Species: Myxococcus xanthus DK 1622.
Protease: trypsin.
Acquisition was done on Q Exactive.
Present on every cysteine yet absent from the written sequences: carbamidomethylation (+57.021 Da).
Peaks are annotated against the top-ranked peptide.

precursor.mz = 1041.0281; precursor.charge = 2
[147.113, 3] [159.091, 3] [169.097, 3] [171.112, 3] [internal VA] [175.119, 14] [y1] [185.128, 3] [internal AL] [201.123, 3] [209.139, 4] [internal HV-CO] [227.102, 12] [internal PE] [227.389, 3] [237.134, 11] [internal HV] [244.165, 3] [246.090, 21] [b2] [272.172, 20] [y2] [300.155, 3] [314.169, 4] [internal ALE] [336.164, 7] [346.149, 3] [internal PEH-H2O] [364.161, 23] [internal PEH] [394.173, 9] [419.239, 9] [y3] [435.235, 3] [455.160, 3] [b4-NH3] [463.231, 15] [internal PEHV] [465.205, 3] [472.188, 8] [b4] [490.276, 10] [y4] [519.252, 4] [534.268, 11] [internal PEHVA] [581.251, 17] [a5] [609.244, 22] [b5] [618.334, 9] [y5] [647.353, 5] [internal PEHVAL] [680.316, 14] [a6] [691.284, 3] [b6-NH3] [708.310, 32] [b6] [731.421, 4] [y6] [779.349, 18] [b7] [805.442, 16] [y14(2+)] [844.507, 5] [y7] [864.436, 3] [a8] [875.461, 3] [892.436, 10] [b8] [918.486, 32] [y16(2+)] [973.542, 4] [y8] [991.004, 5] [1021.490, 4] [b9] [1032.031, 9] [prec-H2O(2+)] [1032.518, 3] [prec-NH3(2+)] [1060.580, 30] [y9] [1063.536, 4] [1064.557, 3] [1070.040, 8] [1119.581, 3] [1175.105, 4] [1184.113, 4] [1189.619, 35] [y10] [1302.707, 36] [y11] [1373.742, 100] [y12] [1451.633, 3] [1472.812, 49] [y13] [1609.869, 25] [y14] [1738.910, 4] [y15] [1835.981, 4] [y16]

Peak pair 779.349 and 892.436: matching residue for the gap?
The step is 113.087; leucine or isoleucine (L/I) has residue mass 113.084 and matches it.

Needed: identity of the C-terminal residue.
Arginine, R.

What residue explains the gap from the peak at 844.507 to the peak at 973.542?
Gap: 129.035 | Match: glutamate (E) | Residue mass: 129.043

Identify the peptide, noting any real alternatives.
{"MNPEHVALESELLQAFPR": 0.99}